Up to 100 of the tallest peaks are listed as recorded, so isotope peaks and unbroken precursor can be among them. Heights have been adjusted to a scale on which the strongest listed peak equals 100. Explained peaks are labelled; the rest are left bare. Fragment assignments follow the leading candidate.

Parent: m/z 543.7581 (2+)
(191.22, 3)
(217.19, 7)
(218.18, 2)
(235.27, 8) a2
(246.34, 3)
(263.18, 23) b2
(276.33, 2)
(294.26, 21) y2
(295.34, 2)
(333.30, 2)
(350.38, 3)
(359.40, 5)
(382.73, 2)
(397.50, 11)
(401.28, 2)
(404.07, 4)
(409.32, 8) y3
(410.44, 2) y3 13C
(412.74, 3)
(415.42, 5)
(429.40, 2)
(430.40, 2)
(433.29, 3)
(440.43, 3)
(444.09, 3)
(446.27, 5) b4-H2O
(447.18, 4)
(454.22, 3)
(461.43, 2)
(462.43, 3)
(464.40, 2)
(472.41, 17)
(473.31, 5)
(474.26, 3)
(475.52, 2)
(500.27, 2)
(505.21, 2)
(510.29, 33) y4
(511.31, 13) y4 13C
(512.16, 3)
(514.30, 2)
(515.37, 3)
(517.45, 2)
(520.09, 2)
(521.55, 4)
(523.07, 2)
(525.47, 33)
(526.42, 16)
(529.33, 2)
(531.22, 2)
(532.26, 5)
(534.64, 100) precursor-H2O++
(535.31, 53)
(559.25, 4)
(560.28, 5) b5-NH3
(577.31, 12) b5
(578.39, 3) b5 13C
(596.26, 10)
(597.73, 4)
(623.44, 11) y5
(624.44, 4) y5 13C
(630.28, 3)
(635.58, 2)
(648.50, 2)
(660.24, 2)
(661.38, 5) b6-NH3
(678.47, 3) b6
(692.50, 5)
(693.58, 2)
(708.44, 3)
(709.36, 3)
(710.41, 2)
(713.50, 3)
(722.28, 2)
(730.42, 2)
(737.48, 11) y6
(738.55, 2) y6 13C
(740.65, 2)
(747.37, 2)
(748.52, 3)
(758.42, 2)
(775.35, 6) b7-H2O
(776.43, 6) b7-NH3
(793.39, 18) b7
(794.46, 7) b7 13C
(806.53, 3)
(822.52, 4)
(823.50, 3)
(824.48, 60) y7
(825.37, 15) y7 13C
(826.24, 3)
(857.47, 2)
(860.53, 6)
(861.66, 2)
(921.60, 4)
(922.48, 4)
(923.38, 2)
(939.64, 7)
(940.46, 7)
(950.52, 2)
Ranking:
  FDSNITDFK	0.99
Molecular formula: C49H71N11O17 | Share of listed intensity explained: 52% | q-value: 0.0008 | Neutral mass: 1085.502 Da | Order not shown by the fragments: F1-D2, F8-K9

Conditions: The study covers Bathymodiolus thermophilus and Bathymodiolus azoricus. Sample details: material: gill tissue. Enzyme: trypsin. Fragment m/z values are accurate only to about 0.5.